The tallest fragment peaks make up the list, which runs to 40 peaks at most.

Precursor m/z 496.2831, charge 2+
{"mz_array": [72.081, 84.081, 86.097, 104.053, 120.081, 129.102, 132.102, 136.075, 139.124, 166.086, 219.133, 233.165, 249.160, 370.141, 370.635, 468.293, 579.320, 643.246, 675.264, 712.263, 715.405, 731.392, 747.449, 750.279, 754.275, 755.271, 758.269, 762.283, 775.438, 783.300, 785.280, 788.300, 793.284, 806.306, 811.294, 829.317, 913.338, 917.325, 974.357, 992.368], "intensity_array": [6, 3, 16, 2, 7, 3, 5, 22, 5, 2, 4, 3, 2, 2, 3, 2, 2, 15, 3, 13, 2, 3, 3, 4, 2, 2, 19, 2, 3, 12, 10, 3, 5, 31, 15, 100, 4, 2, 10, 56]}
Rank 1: IYRPTTGAL
Reliability: 0.90
Modifications: none
Molecular formula: C45H74N12O13
Bonds covered: 2 of 8
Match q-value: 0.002
Taxon: Homo sapiens
Labelled peaks: 86.097 is immonium L/I; 132.102 is y1; 136.075 is immonium Y; 249.160 is a2; 715.405 is y7

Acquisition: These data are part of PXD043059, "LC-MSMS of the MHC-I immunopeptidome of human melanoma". Sample organism: Homo sapiens. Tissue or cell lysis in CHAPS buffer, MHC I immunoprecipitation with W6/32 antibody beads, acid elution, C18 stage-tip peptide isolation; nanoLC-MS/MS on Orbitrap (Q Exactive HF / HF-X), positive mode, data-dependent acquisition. Keep in mind that nobody digested this sample with a protease before measuring it.